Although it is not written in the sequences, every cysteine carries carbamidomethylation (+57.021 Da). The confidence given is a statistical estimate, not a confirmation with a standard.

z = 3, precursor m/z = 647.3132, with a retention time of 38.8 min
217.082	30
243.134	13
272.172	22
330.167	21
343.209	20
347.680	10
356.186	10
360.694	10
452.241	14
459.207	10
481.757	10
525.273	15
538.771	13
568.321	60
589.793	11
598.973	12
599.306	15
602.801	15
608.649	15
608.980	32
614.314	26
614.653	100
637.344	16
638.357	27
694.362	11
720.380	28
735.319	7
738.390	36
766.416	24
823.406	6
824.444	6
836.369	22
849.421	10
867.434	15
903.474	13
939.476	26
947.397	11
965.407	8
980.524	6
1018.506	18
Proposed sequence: GS(ph)R(+6)GPGNPLDHQITNER(+6) (90%)
Modified residues: phosphorylation on S2, a heavy SILAC label on R3 and a heavy SILAC label on R17
Theoretical neutral mass: 1938.9100 Da
Explained intensity: 40%
Bonds covered: 5 of 16
Protein match: Melanoma inhibitory activity protein 2 (MIA2, Q96PC5)
Protein positions: 1166-1182
Organism: Homo sapiens
Identified fragments:
| m/z | ion |
|---|---|
| 525.273 | y4 |
| 638.357 | y5 |
| 766.416 | y6 |
| 903.474 | y7 |
| 452.241 | y7²⁺ |
| 1018.506 | y8 |
| 614.314 | b7-H3PO4 |
| 356.186 | b8-H3PO4²⁺ |
| 824.444 | b9-H3PO4 |
| 939.476 | b10-H3PO4 |
| 538.771 | b11-H3PO4²⁺ |
| 602.801 | b12-H3PO4²⁺ |
| 614.653 | p-H3PO4³⁺ |

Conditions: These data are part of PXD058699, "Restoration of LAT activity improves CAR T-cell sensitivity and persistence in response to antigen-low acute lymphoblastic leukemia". The sample was obtained from Homo sapiens. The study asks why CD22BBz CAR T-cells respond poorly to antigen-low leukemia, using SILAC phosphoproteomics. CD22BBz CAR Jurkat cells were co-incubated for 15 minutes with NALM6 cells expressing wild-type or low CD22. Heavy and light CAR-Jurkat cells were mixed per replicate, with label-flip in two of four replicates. Sample details: strain: Jurkat (CD22BBz CAR clone) co-incubated with NALM6; material: cells; time: 15 min co-incubation; extract: phosphopeptides (TiO2 and Fe-NTA enrichment); fraction: high pH fraction 6. Cleavage enzyme: trypsin. Instrument: Q Exactive HF-X, HCD.